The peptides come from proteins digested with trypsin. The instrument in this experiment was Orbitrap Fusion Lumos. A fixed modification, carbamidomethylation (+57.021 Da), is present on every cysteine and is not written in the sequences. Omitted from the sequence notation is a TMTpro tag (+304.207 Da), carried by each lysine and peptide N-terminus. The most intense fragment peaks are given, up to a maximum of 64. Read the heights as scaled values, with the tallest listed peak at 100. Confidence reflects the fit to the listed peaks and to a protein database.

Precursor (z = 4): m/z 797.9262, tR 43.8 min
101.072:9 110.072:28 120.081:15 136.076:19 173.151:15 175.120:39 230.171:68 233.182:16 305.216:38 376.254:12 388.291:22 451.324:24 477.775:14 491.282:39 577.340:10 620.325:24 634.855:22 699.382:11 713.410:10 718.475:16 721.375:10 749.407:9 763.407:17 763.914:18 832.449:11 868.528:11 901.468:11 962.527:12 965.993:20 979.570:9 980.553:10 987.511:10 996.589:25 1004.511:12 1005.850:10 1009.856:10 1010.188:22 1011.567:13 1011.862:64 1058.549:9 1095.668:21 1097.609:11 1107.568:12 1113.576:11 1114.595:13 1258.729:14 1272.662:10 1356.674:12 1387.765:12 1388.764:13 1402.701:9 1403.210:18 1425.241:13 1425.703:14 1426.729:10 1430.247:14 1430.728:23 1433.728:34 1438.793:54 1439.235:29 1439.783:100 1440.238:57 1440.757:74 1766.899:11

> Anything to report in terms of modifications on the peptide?
No.

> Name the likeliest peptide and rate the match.
- ADETKDEQFEEYVQNFKR - 99%

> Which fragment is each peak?
immonium Q = 101.072; immonium F = 120.081; immonium Y = 136.076; y1+ = 175.120; whole tag = 305.216; b1+ = 376.254; b2+ = 491.282; b5++ = 577.340; b3+ = 620.325; b6++ = 634.855; b7++ = 699.382; b4+ = 721.375; b8++ = 763.407; b8++ iso1 = 763.914; y10++ = 832.449; y4+ = 868.528; b10++ = 901.468; b11++ = 965.993; y5-NH3+ = 979.570; y5+ = 996.589; y6+ = 1095.668; y7+ = 1258.729; y8+ = 1387.765; y8+ iso1 = 1388.764

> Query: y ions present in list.
y1, y4, y5, y6, y7, y8 and y10.

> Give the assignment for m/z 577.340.
The ion observed at m/z 577.340 is b5++. It represents the first 5 residues (ADETK), charge 2+.